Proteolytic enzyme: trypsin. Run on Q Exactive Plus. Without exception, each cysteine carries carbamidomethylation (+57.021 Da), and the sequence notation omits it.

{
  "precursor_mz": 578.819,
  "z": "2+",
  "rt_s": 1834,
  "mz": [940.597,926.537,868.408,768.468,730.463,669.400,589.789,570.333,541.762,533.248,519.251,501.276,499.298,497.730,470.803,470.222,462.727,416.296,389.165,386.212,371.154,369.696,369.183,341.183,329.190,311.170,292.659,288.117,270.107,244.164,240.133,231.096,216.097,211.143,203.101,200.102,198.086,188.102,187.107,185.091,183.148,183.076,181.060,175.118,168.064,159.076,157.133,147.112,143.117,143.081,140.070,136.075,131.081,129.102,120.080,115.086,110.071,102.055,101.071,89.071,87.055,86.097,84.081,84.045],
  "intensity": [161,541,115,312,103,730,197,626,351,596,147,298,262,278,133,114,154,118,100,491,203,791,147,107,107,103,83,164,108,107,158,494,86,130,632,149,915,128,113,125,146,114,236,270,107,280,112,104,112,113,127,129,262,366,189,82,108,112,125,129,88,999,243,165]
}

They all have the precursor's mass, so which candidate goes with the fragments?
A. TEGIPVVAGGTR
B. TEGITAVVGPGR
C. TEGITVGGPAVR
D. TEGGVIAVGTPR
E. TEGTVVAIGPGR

E
Per candidate, the matched b and y ions number 4 for A, 6 for B, 5 for C, 4 for D and 11 for E.

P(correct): 0.99
What each peak is: {"86.097": "Imm-L/I", "669.400": "y7+", "203.101": "a2+", "570.333": "y6+", "926.537": "y10+", "231.096": "b2+", "386.212": "y4+", "768.468": "y8+", "159.076": "internal GT", "175.118": "y1+", "131.081": "internal GT-CO", "499.298": "y5+", "371.154": "b4-H2O+", "84.045": "Imm-E-H2O", "288.117": "b3+", "369.183": "y4-NH3+", "470.222": "b5-H2O+", "102.055": "Imm-E", "270.107": "b3-H2O+", "329.190": "y3+", "389.165": "b4+"}